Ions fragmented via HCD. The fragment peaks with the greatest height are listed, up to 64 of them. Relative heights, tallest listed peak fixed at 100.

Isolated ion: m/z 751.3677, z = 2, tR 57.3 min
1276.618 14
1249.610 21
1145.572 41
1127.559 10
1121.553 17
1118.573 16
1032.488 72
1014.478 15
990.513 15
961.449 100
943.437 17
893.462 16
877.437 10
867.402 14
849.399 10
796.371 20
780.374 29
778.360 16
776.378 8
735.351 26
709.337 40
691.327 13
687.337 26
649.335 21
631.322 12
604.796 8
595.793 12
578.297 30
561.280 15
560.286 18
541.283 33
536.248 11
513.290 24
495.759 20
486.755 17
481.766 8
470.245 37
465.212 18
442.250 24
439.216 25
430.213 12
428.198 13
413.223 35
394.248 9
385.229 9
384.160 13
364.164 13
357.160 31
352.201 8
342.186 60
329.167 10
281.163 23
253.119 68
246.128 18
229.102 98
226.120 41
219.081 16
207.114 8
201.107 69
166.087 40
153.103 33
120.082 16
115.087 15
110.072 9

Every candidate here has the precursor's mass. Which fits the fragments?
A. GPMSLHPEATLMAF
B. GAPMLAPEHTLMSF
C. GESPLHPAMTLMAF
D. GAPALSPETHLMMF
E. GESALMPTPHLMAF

B
Totals of matched b and y ions: 2 for A, 15 for B, 1 for C, 4 for D and 1 for E.

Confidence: 99%
Matched peaks:
| m/z | ion |
|---|---|
| 166.087 | y1 |
| 253.119 | y2 |
| 384.160 | y3 |
| 735.351 | y6 |
| 961.449 | y8 |
| 1032.488 | y9 |
| 1145.572 | y10 |
| 1276.618 | y11 |
| 687.337 | y12++ |
| 226.120 | b3 |
| 357.160 | b4 |
| 470.245 | b5 |
| 541.283 | b6 |
| 1118.573 | b11 |
| 1249.610 | b12 |
| 943.437 | y8-H2O |
| 1014.478 | y9-H2O |
| 1127.559 | y10-H2O |
| 329.167 | a4 |
| 442.250 | a5 |
| 513.290 | a6 |
| 201.107 | internal PM-CO |
| 219.081 | internal MS |
| 229.102 | internal PM |
| 342.186 | internal PML |
| 352.201 | internal HTL |
| 364.164 | internal PEH |
| 413.223 | internal APML |
| 465.212 | internal PEHT |
| 578.297 | internal PEHTL |
| 709.337 | internal PEHTLM |
| 110.072 | imm(H) |
| 120.082 | imm(F) |